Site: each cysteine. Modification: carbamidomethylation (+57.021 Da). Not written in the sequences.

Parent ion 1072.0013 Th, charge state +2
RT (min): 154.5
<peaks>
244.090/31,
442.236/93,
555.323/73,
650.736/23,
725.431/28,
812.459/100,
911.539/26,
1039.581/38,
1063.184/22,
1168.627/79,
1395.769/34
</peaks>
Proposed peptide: ENEMDENLEQVSGIIGN(-nh3)LR
Confidence: moderate, 70%
Lower-ranked matches: other, very weak, 30%
Matched peaks:
  812.459 y8
  442.236 y4
  1168.627 y11
  555.323 y5
  1039.581 y10
  1395.769 y13
  244.090 b2
  725.431 y7
  911.539 y9

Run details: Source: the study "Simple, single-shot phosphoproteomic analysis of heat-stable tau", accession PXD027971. Species listed for the study: Macaca mulatta and Rattus norvegicus. The sample: material: dorsolateral prefrontal cortex; time: 7 years of age; age group: young; extract: heat-stable fraction, total lysate (unenriched). Digestion enzyme: trypsin. Note that the instrument was Q Exactive.